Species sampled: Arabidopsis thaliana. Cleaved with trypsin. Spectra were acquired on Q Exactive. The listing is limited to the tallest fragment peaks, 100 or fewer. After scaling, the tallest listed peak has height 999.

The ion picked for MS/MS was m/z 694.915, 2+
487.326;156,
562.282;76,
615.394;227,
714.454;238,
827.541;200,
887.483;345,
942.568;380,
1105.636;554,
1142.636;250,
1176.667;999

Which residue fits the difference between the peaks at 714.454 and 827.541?
Spacing 113.087 -> leucine or isoleucine (L/I), residue mass 113.084.

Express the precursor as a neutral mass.
Neutral mass = 2 × (m/z − 1.00728) = 1387.815 Da.

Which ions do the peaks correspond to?
y5	487.326
y6 +Q	615.394
y7 +V	714.454
y8 +L	827.541
y9 +D	942.568
y10 +Y	1105.636
y11 +A	1176.667

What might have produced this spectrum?
VLAYDLVQGALVK
Match probability: 0.99

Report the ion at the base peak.
That's y11 at m/z 1176.667, in other words the last 11 residues (AYDLVQGALVK), charge 1+.

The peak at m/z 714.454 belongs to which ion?
The peak at m/z 714.454 is y7: the last 7 residues (VQGALVK), charge 1+.

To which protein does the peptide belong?
(thale cress) hypothetical protein (AN1_LOCUS17585, A0A654FMQ8), residues 82 to 94; number of other genes with the same peptide: 1.

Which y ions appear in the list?
y5, y6, y7, y8, y9, y10 and y11.